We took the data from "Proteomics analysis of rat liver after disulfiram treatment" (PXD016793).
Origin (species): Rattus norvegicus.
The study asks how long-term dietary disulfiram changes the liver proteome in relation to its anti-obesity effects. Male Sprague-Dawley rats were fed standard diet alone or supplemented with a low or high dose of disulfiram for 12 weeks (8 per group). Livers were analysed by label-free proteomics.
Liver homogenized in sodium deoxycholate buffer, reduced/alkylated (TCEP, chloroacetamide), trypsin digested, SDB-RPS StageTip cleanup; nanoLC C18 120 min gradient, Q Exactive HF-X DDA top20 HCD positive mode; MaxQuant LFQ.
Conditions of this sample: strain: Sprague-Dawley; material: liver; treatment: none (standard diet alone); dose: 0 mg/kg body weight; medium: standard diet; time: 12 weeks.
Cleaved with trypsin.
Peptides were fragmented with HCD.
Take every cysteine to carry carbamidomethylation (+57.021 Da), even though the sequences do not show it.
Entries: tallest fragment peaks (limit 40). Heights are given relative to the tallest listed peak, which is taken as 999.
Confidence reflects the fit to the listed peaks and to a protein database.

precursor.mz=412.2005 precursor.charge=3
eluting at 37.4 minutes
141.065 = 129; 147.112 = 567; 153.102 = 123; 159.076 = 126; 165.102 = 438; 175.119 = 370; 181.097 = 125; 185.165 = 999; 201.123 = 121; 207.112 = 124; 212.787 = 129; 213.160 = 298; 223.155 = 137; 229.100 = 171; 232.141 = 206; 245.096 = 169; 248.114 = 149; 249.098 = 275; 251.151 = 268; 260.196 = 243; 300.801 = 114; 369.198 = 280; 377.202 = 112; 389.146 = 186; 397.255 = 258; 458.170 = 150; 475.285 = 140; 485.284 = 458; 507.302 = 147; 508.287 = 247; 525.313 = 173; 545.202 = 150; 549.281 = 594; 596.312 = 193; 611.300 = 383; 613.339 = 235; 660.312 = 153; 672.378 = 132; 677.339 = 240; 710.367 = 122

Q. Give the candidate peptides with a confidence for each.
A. {"PM[Oxidation]GSSSFQHLK": 0.95, "P[Oxidation]MGSSSFQHLK": 0.05}
Positional isomers that this scan does not fully resolve.

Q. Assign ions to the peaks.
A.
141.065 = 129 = ?; 147.112 = 567 = y1; 153.102 = 123 = ?; 159.076 = 126 = ?; 165.102 = 438 = ?; 175.119 = 370 = ?; 181.097 = 125 = b2-CH4SO; 185.165 = 999 = ?; 201.123 = 121 = ?; 207.112 = 124 = ?; 212.787 = 129 = ?; 213.160 = 298 = ?; 223.155 = 137 = ?; 229.100 = 171 = ?; 232.141 = 206 = ?; 245.096 = 169 = b2; 248.114 = 149 = ?; 249.098 = 275 = ?; 251.151 = 268 = ?; 260.196 = 243 = y2; 300.801 = 114 = ?; 369.198 = 280 = ?; 377.202 = 112 = ?; 389.146 = 186 = b4; 397.255 = 258 = y3; 458.170 = 150 = b5-H2O; 475.285 = 140 = ?; 485.284 = 458 = ?; 507.302 = 147 = y4-H2O; 508.287 = 247 = y4-NH3; 525.313 = 173 = y4; 545.202 = 150 = b6-H2O; 549.281 = 594 = ?; 596.312 = 193 = ?; 611.300 = 383 = ?; 613.339 = 235 = ?; 660.312 = 153 = ?; 672.378 = 132 = y5; 677.339 = 240 = ?; 710.367 = 122 = ?